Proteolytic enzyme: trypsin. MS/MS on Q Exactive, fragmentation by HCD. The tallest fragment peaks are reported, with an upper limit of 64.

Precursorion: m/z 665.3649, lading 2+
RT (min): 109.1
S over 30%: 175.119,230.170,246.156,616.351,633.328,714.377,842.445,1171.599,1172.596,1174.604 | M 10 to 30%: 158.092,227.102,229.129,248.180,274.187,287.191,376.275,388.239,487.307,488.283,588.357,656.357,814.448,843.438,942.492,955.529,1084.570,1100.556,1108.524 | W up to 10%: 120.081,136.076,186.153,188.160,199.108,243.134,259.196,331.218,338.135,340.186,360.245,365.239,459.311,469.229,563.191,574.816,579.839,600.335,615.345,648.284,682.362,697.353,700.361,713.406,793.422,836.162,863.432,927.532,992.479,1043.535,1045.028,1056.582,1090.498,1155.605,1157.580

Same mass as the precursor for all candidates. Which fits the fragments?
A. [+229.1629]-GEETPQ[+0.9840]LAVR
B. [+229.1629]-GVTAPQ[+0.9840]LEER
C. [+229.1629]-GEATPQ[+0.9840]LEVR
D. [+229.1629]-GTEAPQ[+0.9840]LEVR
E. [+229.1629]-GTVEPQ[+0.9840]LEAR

Option E: [+229.1629]-GTVEPQ[+0.9840]LEAR. Matched b and y ions: 5 for A, 5 for B, 5 for C, 7 for D and 15 for E.

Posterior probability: 99%
Peak identities: 158.09: y1-NH3; 175.12: y1; 199.11: internal EP-CO; 227.10: internal EP; 229.13: y2-NH3; 230.17: cleaved tag; 243.13: internal Q[+0.9840]L; 246.16: y2; 259.20: a1; 287.19: b1; 340.19: internal PQ[+0.9840]L; 360.25: a2; 388.24: b2; 459.31: a3; 469.23: internal EPQ[+0.9840]L; 487.31: b3; 488.28: y4; 588.36: a4; 616.35: b4; 656.36: prec-H2O(2+); 697.35: y6-NH3; 713.41: b5; 714.38: y6; 814.45: a6; 842.45: b6; 927.53: a7; 942.49: y8; 955.53: b7; 1043.54: y9; 1056.58: a8; 1084.57: b8; 1155.61: b9